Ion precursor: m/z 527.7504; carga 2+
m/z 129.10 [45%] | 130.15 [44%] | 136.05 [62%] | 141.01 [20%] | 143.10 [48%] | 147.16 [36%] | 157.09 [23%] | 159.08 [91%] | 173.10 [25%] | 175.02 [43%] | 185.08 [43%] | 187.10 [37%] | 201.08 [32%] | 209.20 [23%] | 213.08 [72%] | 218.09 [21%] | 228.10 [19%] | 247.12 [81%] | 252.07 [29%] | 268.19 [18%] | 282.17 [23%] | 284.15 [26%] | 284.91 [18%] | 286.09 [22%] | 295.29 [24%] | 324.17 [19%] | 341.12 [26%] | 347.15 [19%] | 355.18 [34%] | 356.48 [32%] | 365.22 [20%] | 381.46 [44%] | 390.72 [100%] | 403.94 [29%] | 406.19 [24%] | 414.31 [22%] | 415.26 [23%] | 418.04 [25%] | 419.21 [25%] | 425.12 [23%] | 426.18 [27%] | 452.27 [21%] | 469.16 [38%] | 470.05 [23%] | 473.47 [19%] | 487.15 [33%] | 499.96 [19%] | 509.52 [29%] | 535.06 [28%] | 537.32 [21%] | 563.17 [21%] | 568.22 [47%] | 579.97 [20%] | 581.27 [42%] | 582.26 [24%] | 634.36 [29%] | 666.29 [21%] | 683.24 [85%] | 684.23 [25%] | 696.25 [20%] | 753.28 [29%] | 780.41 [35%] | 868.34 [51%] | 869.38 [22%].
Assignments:
147.16: y1
218.09: y2
355.18: y3
469.16: y4
568.22: y5
683.24: y6
780.41: y7
390.72: y7++
487.15: b4
129.10: y1-H2O
666.29: y6-NH3
247.12: a2
136.05: Y immonium
684.23: y6 M+1
Peptide call: (-17.03)-QYPDVNHAK - 0.99
Mods: ammonia loss on the N-terminus | Mass error: -1.6 ppm | Matched intensity: 31% | Bonds covered: 7 of 8 | Protein: Malate dehydrogenase, cytoplasmic (Mdh1, O88989) | Organism: Rattus norvegicus | Order taken from the database: Q1-Y2

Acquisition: The biological source of the sample is Rattus norvegicus. Sample conditions: strain: Sprague Dawley; material: ventral tegmental area tissue; extract: RIPA lysate, SDS-PAGE in-gel trypsin digest. The instrument used was Orbitrap Fusion Lumos. Expect fragment mass errors of up to 0.5 m/z.